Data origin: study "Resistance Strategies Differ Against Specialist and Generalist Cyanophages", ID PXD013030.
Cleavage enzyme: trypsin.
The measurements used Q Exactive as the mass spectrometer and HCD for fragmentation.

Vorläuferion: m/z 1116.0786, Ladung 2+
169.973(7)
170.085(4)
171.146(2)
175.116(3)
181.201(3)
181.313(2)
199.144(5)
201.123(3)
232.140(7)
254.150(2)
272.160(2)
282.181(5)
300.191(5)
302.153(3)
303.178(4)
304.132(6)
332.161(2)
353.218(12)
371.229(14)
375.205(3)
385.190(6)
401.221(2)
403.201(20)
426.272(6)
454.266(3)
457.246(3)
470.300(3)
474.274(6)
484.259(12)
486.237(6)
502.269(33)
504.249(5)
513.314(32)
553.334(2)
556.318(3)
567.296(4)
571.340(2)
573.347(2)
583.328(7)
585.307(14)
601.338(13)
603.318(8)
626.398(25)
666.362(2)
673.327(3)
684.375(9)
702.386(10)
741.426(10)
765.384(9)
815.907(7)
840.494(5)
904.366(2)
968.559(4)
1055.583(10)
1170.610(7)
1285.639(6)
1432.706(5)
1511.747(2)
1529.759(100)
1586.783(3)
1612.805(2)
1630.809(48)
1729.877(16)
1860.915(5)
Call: VVTAMVTPFDDSGAVDLPLAGR
Certainty: near certain, 99%
Other candidates: n/a
PTMs: none | Elemental formula: C98H159N25O32S | Explained intensity: 82% | Bond coverage: 18 of 21 | Residues the ladder does not order: G13-A14, P18-L19
Labelled peaks:
169.973(7) ?
170.085(4) ?
171.146(2) ?
175.116(3) y1
181.201(3) ?
181.313(2) ?
199.144(5) b2
201.123(3) VT internal
232.140(7) y2
254.150(2) VTA-H2O internal
272.160(2) VTA internal
282.181(5) b3-H2O
300.191(5) b3
302.153(3) AMV internal
303.178(4) y3
304.132(6) TAM internal
332.161(2) ?
353.218(12) b4-H2O
371.229(14) b4
375.205(3) ?
385.190(6) ?
401.221(2) ?
403.201(20) VTAM internal
426.272(6) ?
454.266(3) ?
457.246(3) ?
470.300(3) ?
474.274(6) a5
484.259(12) b5-H2O
486.237(6) ?
502.269(33) b5
504.249(5) ?
513.314(32) y5
553.334(2) ?
556.318(3) ?
567.296(4) ?
571.340(2) ?
573.347(2) a6
583.328(7) b6-H2O
585.307(14) ?
601.338(13) b6
603.318(8) ?
626.398(25) y6
666.362(2) ?
673.327(3) ?
684.375(9) b7-H2O
702.386(10) b7
741.426(10) y7
765.384(9) y15(2+)
815.907(7) y16(2+)
840.494(5) y8
904.366(2) ?
968.559(4) y10
1055.583(10) y11
1170.610(7) y12
1285.639(6) y13
1432.706(5) y14
1511.747(2) y15-H2O
1529.759(100) y15
1586.783(3) ?
1612.805(2) y16-H2O
1630.809(48) y16
1729.877(16) y17
1860.915(5) y18